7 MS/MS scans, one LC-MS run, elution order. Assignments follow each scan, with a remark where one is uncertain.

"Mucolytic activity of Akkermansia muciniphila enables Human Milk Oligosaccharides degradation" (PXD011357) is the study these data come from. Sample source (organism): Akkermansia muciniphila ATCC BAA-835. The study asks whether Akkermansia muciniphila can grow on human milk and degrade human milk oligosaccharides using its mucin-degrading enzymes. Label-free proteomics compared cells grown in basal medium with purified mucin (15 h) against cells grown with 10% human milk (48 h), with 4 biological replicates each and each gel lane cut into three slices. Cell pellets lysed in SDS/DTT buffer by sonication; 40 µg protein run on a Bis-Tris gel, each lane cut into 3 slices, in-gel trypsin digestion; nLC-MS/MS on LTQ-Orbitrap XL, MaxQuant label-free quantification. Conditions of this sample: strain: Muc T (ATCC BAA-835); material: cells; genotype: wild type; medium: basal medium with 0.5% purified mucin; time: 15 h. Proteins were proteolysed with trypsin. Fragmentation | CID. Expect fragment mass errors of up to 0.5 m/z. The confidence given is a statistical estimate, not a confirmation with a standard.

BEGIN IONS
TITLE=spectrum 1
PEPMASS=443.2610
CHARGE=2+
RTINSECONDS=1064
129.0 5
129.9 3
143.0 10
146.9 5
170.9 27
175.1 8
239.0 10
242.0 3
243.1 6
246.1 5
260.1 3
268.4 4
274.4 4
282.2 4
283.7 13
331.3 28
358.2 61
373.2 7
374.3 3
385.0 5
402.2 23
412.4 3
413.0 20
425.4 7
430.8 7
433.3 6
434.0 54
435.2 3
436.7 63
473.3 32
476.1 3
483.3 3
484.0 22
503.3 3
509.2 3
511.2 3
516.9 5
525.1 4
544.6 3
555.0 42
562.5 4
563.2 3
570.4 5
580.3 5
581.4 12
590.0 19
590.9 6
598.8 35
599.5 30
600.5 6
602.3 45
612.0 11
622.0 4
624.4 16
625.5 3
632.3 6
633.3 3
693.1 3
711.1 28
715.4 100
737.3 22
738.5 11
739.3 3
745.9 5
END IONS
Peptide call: AVLEAAGVR [99%]
Error: -0.6 ppm
Share of listed intensity explained: 54%
Protein: Small ribosomal subunit protein uS5 (rpsE, B2UQM7)
Residues: 109-117
Observed mass: 884.507 Da
Peak assignments:
a2 143.0
b2 170.9
y1 175.1
y7 2+ 358.2
y4 402.2
b4 413.0
parent-H2O 2+ 434.0
y5 473.3
b5 484.0
b6 555.0
y6 602.3
b7 612.0
b8 711.1
y7 715.4

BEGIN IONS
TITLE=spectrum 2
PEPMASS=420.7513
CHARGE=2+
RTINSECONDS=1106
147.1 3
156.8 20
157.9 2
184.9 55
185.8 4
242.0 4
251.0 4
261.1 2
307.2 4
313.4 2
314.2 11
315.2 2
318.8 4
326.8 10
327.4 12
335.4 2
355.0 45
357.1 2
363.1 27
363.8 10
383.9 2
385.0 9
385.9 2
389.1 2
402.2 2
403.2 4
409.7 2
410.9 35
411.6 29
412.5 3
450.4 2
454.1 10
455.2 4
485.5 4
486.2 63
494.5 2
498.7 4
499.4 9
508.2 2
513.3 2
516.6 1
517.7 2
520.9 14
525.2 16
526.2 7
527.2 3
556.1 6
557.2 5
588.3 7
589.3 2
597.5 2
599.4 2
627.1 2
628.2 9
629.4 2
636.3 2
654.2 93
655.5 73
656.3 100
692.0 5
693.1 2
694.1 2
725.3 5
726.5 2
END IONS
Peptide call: AIGLPGNAK [98%]
Error: +1.8 ppm
Share of listed intensity explained: 44%
Protein: Catalase (Amuc_2070, B2UPA8)
Residues: 692-700
Observed mass: 839.488 Da
Peak assignments:
y1 147.1
a2 156.8
b2 184.9
b3 242.0
y3-H2O 314.2
b4 355.0
y8 2+ 385.0
parent-H2O 2+ 411.6
y5 486.2
y6 599.4
y7 656.3

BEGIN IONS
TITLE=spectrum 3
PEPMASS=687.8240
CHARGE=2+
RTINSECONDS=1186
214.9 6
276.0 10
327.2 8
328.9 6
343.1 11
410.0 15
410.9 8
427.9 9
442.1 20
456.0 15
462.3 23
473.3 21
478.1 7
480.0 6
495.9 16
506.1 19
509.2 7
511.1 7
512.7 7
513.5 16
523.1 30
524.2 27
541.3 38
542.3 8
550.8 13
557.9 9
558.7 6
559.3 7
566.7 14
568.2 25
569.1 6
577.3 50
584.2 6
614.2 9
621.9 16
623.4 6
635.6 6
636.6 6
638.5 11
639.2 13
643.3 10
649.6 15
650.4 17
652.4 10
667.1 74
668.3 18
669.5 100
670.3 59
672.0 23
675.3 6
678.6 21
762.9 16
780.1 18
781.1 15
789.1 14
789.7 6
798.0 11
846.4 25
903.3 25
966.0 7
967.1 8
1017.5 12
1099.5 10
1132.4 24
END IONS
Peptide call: EIDNGGVLDADEK [99%]
Error: +1.7 ppm
Share of listed intensity explained: 23%
Protein: Formate acetyltransferase (Amuc_1543, B2ULH7)
Residues: 71-83
Observed mass: 1373.633 Da
Peak assignments:
a2 214.9
y2 276.0
y4 462.3
y10 2+ 509.2
b5-H2O 511.1
y5-H2O 559.3
y11 2+ 566.7
b6-H2O 568.2
y5 577.3
y12 2+ 623.4
y8 846.4
y9 903.3
y10 1017.5
b11 1099.5
y11 1132.4

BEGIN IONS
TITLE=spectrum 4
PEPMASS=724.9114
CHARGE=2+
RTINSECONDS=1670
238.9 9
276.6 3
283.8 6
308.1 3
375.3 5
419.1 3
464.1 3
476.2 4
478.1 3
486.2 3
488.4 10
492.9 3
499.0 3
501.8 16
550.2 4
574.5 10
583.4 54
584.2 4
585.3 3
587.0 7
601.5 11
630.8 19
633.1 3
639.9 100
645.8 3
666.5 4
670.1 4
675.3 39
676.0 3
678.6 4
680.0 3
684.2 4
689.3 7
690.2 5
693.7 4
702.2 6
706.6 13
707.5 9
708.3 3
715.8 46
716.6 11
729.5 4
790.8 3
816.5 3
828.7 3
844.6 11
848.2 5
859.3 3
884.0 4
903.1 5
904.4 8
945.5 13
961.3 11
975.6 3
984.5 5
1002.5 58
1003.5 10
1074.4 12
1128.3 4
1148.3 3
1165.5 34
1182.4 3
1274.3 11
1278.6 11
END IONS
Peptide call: VALYGTDKLIAER [99%]
Error: +3.3 ppm
Share of listed intensity explained: 73%
Protein: Formate acetyltransferase (Amuc_1543, B2ULH7)
Residues: 191-203
Observed mass: 1447.808 Da
Peak assignments:
y3 375.3
a4 419.1
a5 476.2
b5-H2O 486.2
y4 488.4
y9 2+ 501.8
y10-H2O 2+ 574.5
y10 2+ 583.4
y5 601.5
y11-H2O 2+ 630.8
y11 2+ 639.9
y12 2+ 675.3
b7-H2O 702.2
parent-H2O 2+ 715.8
y6 729.5
y7 844.6
b8 848.2
y8 945.5
b9 961.3
y9-H2O 984.5
y9 1002.5
y9 M+1 1003.5
b10 1074.4
y10 1165.5
y11 1278.6

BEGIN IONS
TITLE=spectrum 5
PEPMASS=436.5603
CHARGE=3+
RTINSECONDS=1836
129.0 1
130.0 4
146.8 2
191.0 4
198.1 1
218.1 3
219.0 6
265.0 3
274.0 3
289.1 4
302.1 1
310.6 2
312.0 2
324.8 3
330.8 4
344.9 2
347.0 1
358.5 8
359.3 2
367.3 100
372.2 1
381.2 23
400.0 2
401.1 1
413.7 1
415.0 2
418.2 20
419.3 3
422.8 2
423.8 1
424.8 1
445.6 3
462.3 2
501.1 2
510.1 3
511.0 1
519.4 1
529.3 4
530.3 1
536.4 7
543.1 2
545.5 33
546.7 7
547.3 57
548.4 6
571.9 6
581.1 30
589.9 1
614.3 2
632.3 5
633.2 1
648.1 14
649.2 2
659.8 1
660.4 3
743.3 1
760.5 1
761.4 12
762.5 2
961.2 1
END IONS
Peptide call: FAKDWLEEAAK [99%]
Error: +2.5 ppm
Share of listed intensity explained: 56%
Protein: Ketol-acid reductoisomerase (NADP(+)) (ilvC, B2URB8)
Residues: 285-295
Observed mass: 1306.659 Da
Peak assignments:
y1-NH3 130.0
a2 191.0
y2 218.1
b2 219.0
y5 2+ 274.0
y3 289.1
b5 2+ 324.8
y6 2+ 330.8
b6 2+ 381.2
y4 418.2
y4 M+1 419.3
b7 2+ 445.6
b8 2+ 510.1
y9 2+ 545.5
y5 547.3
y5 M+1 548.4
b10 2+ or y10 2+ 581.1
b5 648.1
b5 M+1 649.2
y6 660.4
b6 761.4
b6 M+1 762.5

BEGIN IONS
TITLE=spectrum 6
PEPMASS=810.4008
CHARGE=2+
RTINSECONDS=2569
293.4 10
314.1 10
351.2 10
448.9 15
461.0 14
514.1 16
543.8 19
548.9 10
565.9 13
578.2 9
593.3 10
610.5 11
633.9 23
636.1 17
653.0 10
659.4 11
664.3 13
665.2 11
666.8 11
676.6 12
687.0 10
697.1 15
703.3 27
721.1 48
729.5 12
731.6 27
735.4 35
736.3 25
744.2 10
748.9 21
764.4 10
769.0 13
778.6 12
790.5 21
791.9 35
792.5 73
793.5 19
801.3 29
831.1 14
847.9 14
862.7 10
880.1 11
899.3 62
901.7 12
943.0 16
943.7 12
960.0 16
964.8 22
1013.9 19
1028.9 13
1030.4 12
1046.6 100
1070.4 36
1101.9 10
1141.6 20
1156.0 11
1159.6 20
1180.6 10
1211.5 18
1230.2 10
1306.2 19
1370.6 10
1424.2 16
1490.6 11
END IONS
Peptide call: DDTEIFSPQELIGR [60%] or anything else [40%]
Observed mass: 1618.787 Da
Peak assignments:
b3-H2O 314.1
b4 461.0
b6-H2O 703.3
b6 721.1
parent-H2O 2+ 801.3
y8 899.3
y9 1046.6
y10-H2O 1141.6
y10 1159.6
b12-H2O 1370.6

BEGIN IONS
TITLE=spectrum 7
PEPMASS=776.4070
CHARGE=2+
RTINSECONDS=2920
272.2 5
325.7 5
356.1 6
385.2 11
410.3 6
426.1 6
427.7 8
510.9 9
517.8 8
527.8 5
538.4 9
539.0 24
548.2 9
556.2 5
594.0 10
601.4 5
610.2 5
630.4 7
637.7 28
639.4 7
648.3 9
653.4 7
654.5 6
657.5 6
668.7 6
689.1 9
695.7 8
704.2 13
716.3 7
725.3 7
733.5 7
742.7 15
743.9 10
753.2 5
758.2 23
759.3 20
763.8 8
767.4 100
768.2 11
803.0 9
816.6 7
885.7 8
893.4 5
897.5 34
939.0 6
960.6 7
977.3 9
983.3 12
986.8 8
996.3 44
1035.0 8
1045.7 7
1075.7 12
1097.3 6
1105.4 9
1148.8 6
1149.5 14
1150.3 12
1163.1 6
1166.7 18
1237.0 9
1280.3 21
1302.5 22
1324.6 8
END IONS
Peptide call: QWAGLVSDFYLPR [99%]
Error: +7.3 ppm
Share of listed intensity explained: 34%
Protein: Alpha-N-acetylglucosaminidase (Amuc_1220, B2URG0)
Residues: 653-665
Observed mass: 1550.799 Da
Peak assignments:
y2 272.2
y3 385.2
b4-NH3 426.1
b5-H2O 538.4
y4 548.2
b5 556.2
b7-NH3 725.3
parent-H2O 2+ 767.4
y7 897.5
y8 996.3
b10-H2O or y10-NH3 1149.5
y10 1166.7